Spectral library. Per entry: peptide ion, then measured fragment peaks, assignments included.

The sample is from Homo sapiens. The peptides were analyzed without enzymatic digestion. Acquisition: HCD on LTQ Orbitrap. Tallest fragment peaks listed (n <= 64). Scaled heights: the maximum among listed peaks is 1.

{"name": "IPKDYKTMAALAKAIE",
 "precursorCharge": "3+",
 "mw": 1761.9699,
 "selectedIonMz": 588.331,
 "mzs": [110.071, 120.080, 129.102, 130.049, 133.060, 136.075, 141.102, 148.060, 155.118, 157.133, 159.091, 183.149, 185.128, 200.139, 205.100, 211.143, 212.102, 226.154, 256.164, 261.143, 313.222, 341.181, 367.195, 384.259, 432.716, 455.296, 460.277, 468.235, 492.286, 497.344, 503.753, 504.243, 526.335, 531.313, 550.634, 560.295, 568.379, 570.364, 573.040, 582.315, 595.816, 632.339, 638.857, 639.418, 644.396, 646.853, 673.386, 674.377, 686.374, 695.380, 715.434, 738.898, 751.921, 776.921, 777.424, 786.473, 825.448, 831.935, 832.438, 935.462, 1006.500, 1093.568, 1119.585, 1190.617],
 "intensities": [0.17, 0.18, 1.00, 0.06, 0.24, 0.20, 0.06, 0.19, 0.07, 0.14, 0.06, 0.13, 0.10, 0.17, 0.07, 0.10, 0.06, 0.21, 0.07, 0.14, 0.07, 0.12, 0.06, 0.14, 0.06, 0.12, 0.13, 0.06, 0.08, 0.06, 0.09, 0.07, 0.09, 0.18, 0.18, 0.09, 0.07, 0.06, 0.09, 0.18, 0.07, 0.13, 0.09, 0.06, 0.14, 0.09, 0.08, 0.17, 0.07, 0.19, 0.13, 0.11, 0.12, 0.08, 0.10, 0.15, 0.11, 0.07, 0.10, 0.09, 0.07, 0.06, 0.07, 0.07],
 "label": ["", "", "", "y1-H2O", "", "imm(Y)", "", "y1", "", "", "", "a2", "", "", "", "b2", "", "", "int(AAL)", "y2", "int(LAK)", "int(PKD)", "", "int(ALAK)", "", "", "y4", "", "", "", "", "int(PKDY)", "", "y5", "y15³⁺", "b10²⁺", "", "", "", "", "", "int(PKDYK)", "", "", "y6", "y12-NH3²⁺", "", "", "", "", "y7", "", "b14²⁺", "y14²⁺", "y14²⁺+i", "y8", "y15²⁺", "", "", "", "", "", "b10", ""]}
Est. probability: 99%

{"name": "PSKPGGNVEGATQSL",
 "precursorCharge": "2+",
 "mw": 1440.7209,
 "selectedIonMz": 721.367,
 "mzs": [110.071, 112.086, 116.070, 120.080, 126.054, 129.102, 130.049, 132.101, 136.075, 138.054, 147.076, 151.258, 151.273, 155.081, 156.076, 157.097, 173.128, 185.091, 199.107, 201.123, 204.086, 212.102, 216.133, 219.133, 226.154, 227.102, 230.113, 240.133, 308.807, 313.185, 318.790, 326.144, 329.180, 397.217, 425.212, 539.268, 554.255, 556.785, 587.926, 642.316, 653.962, 656.601, 682.317, 691.433, 699.376, 714.902, 715.728, 737.396, 762.829, 765.352, 789.061, 799.655, 866.432, 892.823, 893.160, 923.455, 933.810, 967.178, 994.489, 1004.022, 1077.533, 1095.534, 1112.304, 1129.530],
 "intensities": [0.29, 0.07, 0.08, 0.08, 0.10, 1.00, 0.07, 0.10, 0.23, 0.15, 0.06, 0.07, 0.06, 0.07, 0.13, 0.06, 0.09, 0.11, 0.11, 0.07, 0.10, 0.09, 0.13, 0.20, 0.11, 0.09, 0.16, 0.08, 0.08, 0.12, 0.07, 0.06, 0.10, 0.06, 0.07, 0.06, 0.12, 0.07, 0.06, 0.06, 0.06, 0.08, 0.11, 0.06, 0.08, 0.10, 0.12, 0.08, 0.06, 0.08, 0.06, 0.06, 0.15, 0.09, 0.08, 0.07, 0.06, 0.06, 0.17, 0.07, 0.12, 0.16, 0.06, 0.06],
 "label": ["", "", "", "", "", "", "", "y1", "", "", "", "", "", "", "", "a2", "", "b2", "", "y2-H2O", "", "int(PGG)", "", "y2", "", "", "int(GAT)", "", "", "b3", "", "int(PGGN)", "y3-H2O", "", "int(PGGNV)", "b12-H2O²⁺", "int(PGGNVE)", "", "", "", "", "", "", "", "", "", "", "b8", "", "", "", "", "b9", "", "", "b10", "", "", "b11", "", "b12-H2O", "b12", "", ""]}
Est. probability: 99%

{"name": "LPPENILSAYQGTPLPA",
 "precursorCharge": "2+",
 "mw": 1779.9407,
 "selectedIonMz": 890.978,
 "mzs": [110.071, 120.080, 126.054, 129.102, 136.075, 138.055, 144.065, 155.081, 159.091, 168.065, 169.133, 173.091, 181.096, 183.148, 186.086, 187.107, 189.086, 197.128, 204.086, 211.143, 217.081, 221.127, 238.118, 269.123, 292.128, 324.154, 339.166, 360.190, 397.244, 438.198, 523.287, 551.281, 636.372, 647.342, 664.364, 666.310, 733.391, 749.457, 751.400, 771.349, 777.448, 822.438, 846.473, 852.750, 864.483, 907.515, 917.513, 935.516, 985.489, 1017.191, 1098.580, 1114.559, 1206.868, 1226.638, 1253.622, 1271.636, 1349.683, 1366.691, 1384.707, 1385.704, 1471.645, 1566.850, 1595.868, 1715.030],
 "intensities": [0.05, 0.11, 0.04, 0.11, 0.15, 0.13, 0.02, 0.02, 0.04, 0.04, 0.03, 0.02, 0.02, 0.15, 0.03, 1.00, 0.04, 0.05, 0.04, 0.06, 0.03, 0.02, 0.03, 0.03, 0.04, 0.05, 0.04, 0.02, 0.05, 0.04, 0.04, 0.15, 0.04, 0.04, 0.16, 0.02, 0.03, 0.03, 0.05, 0.02, 0.09, 0.06, 0.04, 0.02, 0.02, 0.02, 0.04, 0.13, 0.05, 0.02, 0.09, 0.02, 0.02, 0.03, 0.03, 0.03, 0.02, 0.05, 0.02, 0.03, 0.02, 0.03, 0.02, 0.02],
 "label": ["", "", "", "", "imm(Y)", "", "", "", "", "", "", "", "", "a2", "int(QG)", "y2", "", "", "", "b2", "", "", "", "", "int(YQ)", "int(PPE)", "", "", "y4", "int(PPEN)", "a5", "b5", "a6", "b6-NH3", "b6", "", "", "a7", "", "", "b7", "", "b8-H2O", "", "b8", "", "b9-H2O", "b9", "", "", "b10", "", "", "b11", "", "", "", "b13-H2O", "b13", "b13+i", "", "", "", ""]}
Est. probability: 99%